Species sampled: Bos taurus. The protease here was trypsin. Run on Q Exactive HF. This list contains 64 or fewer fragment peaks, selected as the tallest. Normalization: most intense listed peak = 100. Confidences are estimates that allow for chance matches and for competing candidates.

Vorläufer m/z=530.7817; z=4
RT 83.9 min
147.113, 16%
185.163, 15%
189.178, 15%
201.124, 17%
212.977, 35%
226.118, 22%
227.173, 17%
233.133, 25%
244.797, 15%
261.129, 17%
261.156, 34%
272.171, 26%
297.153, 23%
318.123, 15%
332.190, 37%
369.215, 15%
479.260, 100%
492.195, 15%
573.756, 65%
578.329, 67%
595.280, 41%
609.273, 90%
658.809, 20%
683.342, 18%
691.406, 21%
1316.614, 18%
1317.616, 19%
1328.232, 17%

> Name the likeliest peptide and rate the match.
  M[+15.9949]LQEDELRDAVLLVFANK, 99%

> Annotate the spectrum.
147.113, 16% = y(1)
185.163, 15% = ?
189.178, 15% = ?
201.124, 17% = ?
212.977, 35% = ?
226.118, 22% = ?
227.173, 17% = int LL
233.133, 25% = a(2)
244.797, 15% = ?
261.129, 17% = b(2)
261.156, 34% = y(2)
272.171, 26% = ?
297.153, 23% = ?
318.123, 15% = ?
332.190, 37% = y(3)
369.215, 15% = ?
479.260, 100% = y(4)
492.195, 15% = ?
573.756, 65% = b(9)^2+
578.329, 67% = y(5)
595.280, 41% = ?
609.273, 90% = b(10)^2+
658.809, 20% = b(11)^2+
683.342, 18% = ?
691.406, 21% = y(6)
1316.614, 18% = b(11)
1317.616, 19% = b(11) iso1
1328.232, 17% = ?

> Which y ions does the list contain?
y1, y2, y3, y4, y5 and y6.

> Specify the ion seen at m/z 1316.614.
m/z 1316.614 is labelled b(11), which refers to the first 11 residues (MLQEDELRDAV), charge 1+.